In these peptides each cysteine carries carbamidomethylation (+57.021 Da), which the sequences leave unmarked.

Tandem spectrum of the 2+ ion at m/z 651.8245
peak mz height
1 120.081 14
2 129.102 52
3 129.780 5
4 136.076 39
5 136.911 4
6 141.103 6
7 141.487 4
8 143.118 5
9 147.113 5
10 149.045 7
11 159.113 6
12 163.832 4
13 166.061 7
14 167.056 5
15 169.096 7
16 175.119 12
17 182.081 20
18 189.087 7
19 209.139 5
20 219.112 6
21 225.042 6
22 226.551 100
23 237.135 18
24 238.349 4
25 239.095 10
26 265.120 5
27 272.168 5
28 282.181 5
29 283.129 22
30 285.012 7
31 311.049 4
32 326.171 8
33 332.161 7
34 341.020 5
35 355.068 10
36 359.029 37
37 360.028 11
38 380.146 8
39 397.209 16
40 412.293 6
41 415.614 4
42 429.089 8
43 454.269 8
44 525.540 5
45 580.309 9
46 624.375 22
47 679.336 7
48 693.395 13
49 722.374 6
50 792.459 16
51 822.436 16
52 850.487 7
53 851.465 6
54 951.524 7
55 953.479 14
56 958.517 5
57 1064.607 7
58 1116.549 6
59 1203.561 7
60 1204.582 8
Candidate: VSYMEIYLER
Assignment confidence: 99%
Could also be: none
Modifications: none; Chemical formula: C59H91N13O18S; Monoisotopic mass: 1301.6326 Da; Error: +1.4 ppm; Matched intensity: 19%; Cleavages seen: 7 of 9; Precursor neutral mass: 1301.634 Da; Residues the ladder does not order: Y7-E9
Labelled peaks: 136.076 -> imm(Y), 822.436 -> y6+, 953.479 -> y7+, 693.395 -> y5+, 175.119 -> y1+, 580.309 -> y4+, 332.161 -> b3-H2O+, 169.096 -> b2-H2O+, 1203.561 -> y9+, 1116.549 -> y8+, 159.113 -> a2+

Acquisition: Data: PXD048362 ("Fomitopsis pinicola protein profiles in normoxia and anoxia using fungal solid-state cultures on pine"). Sample origin: Fomitopsis pinicola. Proteins were cut into peptides with trypsin. Spectrometer: Orbitrap Exploris 480.